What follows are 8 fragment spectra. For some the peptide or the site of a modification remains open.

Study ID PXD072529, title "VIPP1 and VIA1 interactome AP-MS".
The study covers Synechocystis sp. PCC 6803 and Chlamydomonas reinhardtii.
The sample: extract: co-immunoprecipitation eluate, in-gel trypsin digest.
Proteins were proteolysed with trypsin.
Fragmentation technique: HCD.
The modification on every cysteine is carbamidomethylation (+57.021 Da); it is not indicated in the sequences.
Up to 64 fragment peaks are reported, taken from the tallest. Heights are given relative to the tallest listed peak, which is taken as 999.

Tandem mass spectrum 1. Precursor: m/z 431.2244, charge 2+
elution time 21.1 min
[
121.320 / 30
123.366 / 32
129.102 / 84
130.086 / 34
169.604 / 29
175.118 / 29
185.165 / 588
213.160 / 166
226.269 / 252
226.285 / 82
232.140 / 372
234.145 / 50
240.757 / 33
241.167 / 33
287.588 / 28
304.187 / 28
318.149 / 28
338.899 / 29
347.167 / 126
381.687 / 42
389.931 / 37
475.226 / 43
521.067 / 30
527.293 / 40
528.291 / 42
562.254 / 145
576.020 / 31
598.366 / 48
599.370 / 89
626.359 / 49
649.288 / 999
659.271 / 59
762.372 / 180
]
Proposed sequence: VLSSQN(+0.98)GR
Conf.: very high
Calculated monoisotopic mass: 860.4352 Da
Assigned peaks: {"y6": 649.288, "a2": 185.165, "y2": 232.140, "y7": 762.372, "b2": 213.160, "y5": 562.254, "y3": 347.167, "y4": 475.226, "y7++": 381.687, "y1": 175.118}

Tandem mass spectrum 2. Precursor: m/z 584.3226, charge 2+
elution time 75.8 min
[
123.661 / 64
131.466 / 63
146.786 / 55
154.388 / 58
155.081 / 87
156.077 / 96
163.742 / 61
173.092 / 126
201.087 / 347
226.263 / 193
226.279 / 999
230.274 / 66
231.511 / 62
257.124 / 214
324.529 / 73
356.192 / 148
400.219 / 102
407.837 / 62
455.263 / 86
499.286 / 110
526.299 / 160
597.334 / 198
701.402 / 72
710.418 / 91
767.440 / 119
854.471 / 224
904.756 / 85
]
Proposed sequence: EAISGLAAVVTH
Conf.: very high
Calculated monoisotopic mass: 1166.6295 Da
From protein: tRNA-binding domain-containing protein (CHLRE_03g145967v5, A0A2K3DVD7)
Organism: Chlamydomonas reinhardtii
Assigned peaks: {"b2": 201.087, "y9": 854.471, "y2": 257.124, "y6": 597.334, "y5": 526.299, "y3": 356.192, "a2": 173.092, "y8": 767.440, "y1": 156.077, "y7": 710.418, "y4": 455.263}

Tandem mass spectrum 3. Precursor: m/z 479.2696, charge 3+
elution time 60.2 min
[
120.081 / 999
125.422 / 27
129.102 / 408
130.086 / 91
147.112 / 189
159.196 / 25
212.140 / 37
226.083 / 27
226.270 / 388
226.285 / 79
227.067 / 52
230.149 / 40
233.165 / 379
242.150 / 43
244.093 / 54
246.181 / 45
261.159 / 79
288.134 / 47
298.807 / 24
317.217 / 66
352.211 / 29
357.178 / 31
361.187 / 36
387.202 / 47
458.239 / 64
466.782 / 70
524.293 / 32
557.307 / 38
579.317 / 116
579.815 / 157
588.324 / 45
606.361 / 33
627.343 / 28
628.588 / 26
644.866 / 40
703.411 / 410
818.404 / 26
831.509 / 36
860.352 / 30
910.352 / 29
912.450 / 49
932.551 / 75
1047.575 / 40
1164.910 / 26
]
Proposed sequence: FLQDTKPW(+3.99)VAVK
Conf.: high
Calculated monoisotopic mass: 1434.7871 Da
From protein: methionine--tRNA ligase (CHLRE_02g087950v5, A0A2K3E124)
Organism: Chlamydomonas reinhardtii
Assigned peaks: {"F immonium": 120.081, "y6": 703.411, "y1-H2O": 129.102, "a2": 233.165, "y1": 147.112, "y10-NH3++": 579.815, "y10-H2O++": 579.317, "y1-NH3": 130.086, "b2": 261.159, "y8": 932.551, "y8++": 466.782, "y3": 317.217, "int PW(+3.99)VA": 458.239, "int QD": 244.093, "int PW(+3.99)": 288.134, "int PW(+3.99)V": 387.202, "y10++": 588.324, "y2": 246.181, "int LQ": 242.150, "y9": 1047.575, "int TK": 230.149, "y11++": 644.866, "int PW(+3.99)VAV": 557.307, "int TK-H2O": 212.140, "int W(+3.99)VA": 361.187, "y7": 831.509, "y5": 606.361, "y9++": 524.293, "int LQD": 357.178, "y6++": 352.211}

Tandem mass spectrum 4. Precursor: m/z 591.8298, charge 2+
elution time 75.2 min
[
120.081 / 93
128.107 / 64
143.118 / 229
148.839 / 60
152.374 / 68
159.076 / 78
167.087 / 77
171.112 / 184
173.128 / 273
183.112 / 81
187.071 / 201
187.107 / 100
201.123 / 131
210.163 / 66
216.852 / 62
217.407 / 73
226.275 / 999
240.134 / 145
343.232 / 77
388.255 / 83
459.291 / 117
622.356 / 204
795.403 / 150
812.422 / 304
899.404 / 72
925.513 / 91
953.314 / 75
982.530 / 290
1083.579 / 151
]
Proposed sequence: VTGLW(+3.99)YAQLK
Conf.: high
Calculated monoisotopic mass: 1181.6445 Da
Assigned peaks: {"y6": 812.422, "y8": 982.530, "a2": 173.128, "int GL-CO": 143.118, "y5": 622.356, "int GL": 171.112, "y9": 1083.579, "b7": 795.403, "b3-H2O": 240.134, "b2": 201.123, "y4": 459.291, "y7": 925.513, "y3": 388.255, "b2-H2O": 183.112, "int TG": 159.076}

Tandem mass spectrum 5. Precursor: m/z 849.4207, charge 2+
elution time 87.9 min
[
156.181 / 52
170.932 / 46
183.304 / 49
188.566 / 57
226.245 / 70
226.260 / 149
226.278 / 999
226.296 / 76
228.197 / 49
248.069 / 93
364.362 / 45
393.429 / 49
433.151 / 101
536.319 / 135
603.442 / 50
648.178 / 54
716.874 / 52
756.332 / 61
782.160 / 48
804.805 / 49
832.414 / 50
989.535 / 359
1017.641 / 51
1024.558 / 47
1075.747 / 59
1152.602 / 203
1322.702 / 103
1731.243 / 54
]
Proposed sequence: SCQGIYPLQN(+0.98)TFIR
Conf.: moderate
Other possibilities: SCQGIYPLQ(+0.98)NTFIR (very low)
Positional isomers that this scan does not fully resolve.
From protein: Small ribosomal subunit protein eS1 (CHLREDRAFT_168484, A8HS48)
Organism: Chlamydomonas reinhardtii
Assigned peaks (first sequence): {"y8": 989.535, "y9": 1152.602, "y4": 536.319, "y11": 1322.702, "b4": 433.151, "b2": 248.069, "y12-H2O++": 716.874}

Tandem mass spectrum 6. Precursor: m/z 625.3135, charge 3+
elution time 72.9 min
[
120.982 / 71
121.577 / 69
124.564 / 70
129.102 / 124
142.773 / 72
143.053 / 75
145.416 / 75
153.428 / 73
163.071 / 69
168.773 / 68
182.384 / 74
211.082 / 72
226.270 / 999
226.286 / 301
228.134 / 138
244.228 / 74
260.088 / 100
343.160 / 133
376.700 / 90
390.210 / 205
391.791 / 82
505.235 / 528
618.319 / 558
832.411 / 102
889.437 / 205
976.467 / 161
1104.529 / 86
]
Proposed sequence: VQVDQLSGASGDVLN(+0.98)NTR
Conf.: high
Calculated monoisotopic mass: 1872.9177 Da
From protein: Chloroplast vesicle-inducing protein in plastids 1 (CHLRE_13g583550v5, Q66YD0)
Organism: Chlamydomonas reinhardtii
Assigned peaks: {"y5": 618.319, "y4": 505.235, "y3": 390.210, "y8": 889.437, "y9": 976.467, "b2": 228.134, "int QVD": 343.160, "y7": 832.411, "int SGD": 260.088, "y11": 1104.529}

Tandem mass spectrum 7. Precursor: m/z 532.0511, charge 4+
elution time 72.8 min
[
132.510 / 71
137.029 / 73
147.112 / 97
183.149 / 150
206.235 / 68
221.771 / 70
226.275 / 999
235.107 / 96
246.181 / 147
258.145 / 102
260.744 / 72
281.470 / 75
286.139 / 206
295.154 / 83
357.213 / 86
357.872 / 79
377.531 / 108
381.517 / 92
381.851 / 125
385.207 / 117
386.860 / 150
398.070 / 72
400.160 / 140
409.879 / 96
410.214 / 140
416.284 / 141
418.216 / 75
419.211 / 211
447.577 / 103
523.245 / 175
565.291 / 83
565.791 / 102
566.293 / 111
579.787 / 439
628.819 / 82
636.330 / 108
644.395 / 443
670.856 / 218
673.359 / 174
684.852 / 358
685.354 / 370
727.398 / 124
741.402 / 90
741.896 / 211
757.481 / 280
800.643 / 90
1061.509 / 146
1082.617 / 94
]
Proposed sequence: DFHHEGKPIPPLLIN(+0.98)GLVK
Conf.: high
Calculated monoisotopic mass: 2124.1732 Da
From protein: Uncharacterized protein (CHLRE_03g165950v5, A8IFD3)
Organism: Chlamydomonas reinhardtii
Assigned peaks: {"y6": 644.395, "b10++": 579.787, "b12++ isotope": 685.354, "b12++": 684.852, "y7": 757.481, "b11+++": 419.211, "int IN(+0.98)G": 286.139, "b10+++": 386.860, "y2": 246.181, "b9": 1061.509, "y4": 416.284, "b3": 400.160, "int N(+0.98)GLV": 385.207, "y1": 147.112, "a2": 235.107, "b13++": 741.402}

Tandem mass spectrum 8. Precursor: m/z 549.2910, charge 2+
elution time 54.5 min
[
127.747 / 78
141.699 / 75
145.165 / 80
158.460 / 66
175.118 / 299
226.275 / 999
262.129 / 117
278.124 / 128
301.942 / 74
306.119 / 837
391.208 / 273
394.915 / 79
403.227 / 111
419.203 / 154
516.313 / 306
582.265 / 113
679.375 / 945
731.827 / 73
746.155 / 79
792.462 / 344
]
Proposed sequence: (-18.01)-EGHIYLLDR
Conf.: moderate
Assigned peaks: {"y5": 679.375, "b3": 306.119, "y6": 792.462, "y4": 516.313, "y1": 175.118, "a4": 391.208, "b4": 419.203, "a3": 278.124, "b5": 582.265, "y3": 403.227}